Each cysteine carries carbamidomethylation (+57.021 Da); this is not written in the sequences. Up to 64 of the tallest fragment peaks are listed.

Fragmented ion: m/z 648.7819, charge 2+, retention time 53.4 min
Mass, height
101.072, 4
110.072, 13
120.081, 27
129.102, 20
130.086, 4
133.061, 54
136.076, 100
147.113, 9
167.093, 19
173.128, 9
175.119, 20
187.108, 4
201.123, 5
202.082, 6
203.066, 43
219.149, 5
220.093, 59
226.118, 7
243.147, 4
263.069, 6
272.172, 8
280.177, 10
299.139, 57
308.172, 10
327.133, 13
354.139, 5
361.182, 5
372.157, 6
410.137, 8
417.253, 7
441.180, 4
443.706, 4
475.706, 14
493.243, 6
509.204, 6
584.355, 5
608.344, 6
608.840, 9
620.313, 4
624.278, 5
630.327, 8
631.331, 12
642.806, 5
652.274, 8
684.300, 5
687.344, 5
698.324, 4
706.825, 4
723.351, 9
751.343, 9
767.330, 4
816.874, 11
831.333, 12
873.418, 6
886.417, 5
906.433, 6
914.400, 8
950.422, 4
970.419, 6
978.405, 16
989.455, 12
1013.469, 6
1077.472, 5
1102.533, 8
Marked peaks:
120.081 Imm-F
133.061 y1
136.076 Imm-Y
187.108 int VS
202.082 y2-H2O
203.066 y2-NH3
220.093 y2
243.147 int NK
263.069 int DM[+15.9949]
299.139 a2
327.133 b2
410.137 int DM[+15.9949]F
441.180 b3
509.204 int DM[+15.9949]FV
684.300 b5
831.333 b6
906.433 y8-CH4SO
914.400 b7-CH4SO
970.419 y8
978.405 b7
1013.469 b8-CH4SO
1077.472 b8
Top candidate: YYNKDM[+15.9949]FVSN
Certainty: 0.99
Elemental formula: C58H81N13O19S
Precursor error: +0.0 ppm
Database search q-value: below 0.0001
From protein: 11-beta-hydroxysteroid dehydrogenase 1 (Hsd11b1, P50172)
Species: Mus musculus
Neutral mass: 1295.549 Da

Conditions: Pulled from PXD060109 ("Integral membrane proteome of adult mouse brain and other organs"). The biological source of the sample is Mus musculus. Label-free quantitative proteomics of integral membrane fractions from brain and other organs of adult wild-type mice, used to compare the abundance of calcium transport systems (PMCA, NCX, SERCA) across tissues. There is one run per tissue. Sample conditions: genotype: wild type; material: lung; extract: integral membrane fraction (carbonate-extracted); time: adult. Enzyme used for proteolysis: trypsin.